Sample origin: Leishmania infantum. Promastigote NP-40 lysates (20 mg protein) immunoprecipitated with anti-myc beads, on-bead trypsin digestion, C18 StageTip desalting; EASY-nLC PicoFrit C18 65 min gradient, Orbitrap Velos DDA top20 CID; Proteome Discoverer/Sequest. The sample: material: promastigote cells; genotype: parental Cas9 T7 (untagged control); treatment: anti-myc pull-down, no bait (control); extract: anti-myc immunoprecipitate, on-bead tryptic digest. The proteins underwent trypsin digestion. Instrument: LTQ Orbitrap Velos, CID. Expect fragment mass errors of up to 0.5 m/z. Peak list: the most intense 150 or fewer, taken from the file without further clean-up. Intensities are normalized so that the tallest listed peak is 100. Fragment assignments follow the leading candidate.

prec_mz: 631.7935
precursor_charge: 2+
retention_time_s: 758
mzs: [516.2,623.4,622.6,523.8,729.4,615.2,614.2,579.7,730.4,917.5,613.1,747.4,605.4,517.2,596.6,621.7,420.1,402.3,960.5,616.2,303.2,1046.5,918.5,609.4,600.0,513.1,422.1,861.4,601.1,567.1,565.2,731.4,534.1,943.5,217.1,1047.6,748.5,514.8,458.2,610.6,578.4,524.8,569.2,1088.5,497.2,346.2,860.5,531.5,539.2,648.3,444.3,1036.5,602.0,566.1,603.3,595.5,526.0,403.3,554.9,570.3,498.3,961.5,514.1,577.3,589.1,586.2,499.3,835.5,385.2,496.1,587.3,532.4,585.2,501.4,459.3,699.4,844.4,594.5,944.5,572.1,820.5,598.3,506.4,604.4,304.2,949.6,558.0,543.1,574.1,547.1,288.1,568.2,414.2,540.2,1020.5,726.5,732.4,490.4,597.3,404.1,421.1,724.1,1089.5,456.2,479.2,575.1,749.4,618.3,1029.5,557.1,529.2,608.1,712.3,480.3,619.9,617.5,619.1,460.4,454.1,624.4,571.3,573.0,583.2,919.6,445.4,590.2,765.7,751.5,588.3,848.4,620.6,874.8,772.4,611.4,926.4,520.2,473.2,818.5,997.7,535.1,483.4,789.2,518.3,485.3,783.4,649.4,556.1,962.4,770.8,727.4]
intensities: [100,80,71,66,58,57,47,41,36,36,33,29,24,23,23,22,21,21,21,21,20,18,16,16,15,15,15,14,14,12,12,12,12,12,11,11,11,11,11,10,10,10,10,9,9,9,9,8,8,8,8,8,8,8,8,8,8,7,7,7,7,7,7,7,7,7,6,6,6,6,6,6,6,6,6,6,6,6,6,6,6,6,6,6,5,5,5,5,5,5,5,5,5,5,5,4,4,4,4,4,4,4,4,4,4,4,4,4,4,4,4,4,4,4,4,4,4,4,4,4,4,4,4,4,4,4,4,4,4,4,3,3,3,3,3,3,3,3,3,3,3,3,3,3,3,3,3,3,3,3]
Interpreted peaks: {"303.2": "y2", "402.3": "y3", "516.2": "y4", "729.4": "y6", "860.5": "y7", "917.5": "y8", "1046.5": "y9", "523.8": "y9^2", "217.1": "b2", "346.2": "b3", "534.1": "b5", "648.3": "b6", "747.4": "b7", "861.4": "b8", "960.5": "b9", "1088.5": "b10", "598.3": "y5-17", "943.5": "b9-17", "622.6": "precursor-18^2", "517.2": "y4+i", "535.1": "b5+i", "649.4": "b6+i", "748.5": "b7+i", "918.5": "y8+i", "944.5": "b9-17+i", "961.5": "b9+i", "1047.6": "y9+i", "1089.5": "b10+i"}
Sequence: SEEGMNVNVQR
Match confidence: high
Also possible: none in contention
Modifications: none | Elemental formula: C49H83N17O20S | Monoisotopic mass: 1261.5721 Da | Bonds covered: 9 of 10 | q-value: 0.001 | Protein match: 60S_ribosomal_protein_L13_-_putative (LINF_290032300, A0A6L0XVC3) | Residues: 110-120 | Taxon: Leishmania infantum | Measured neutral mass: 1261.572 Da | Residues the ladder does not order: S1-E2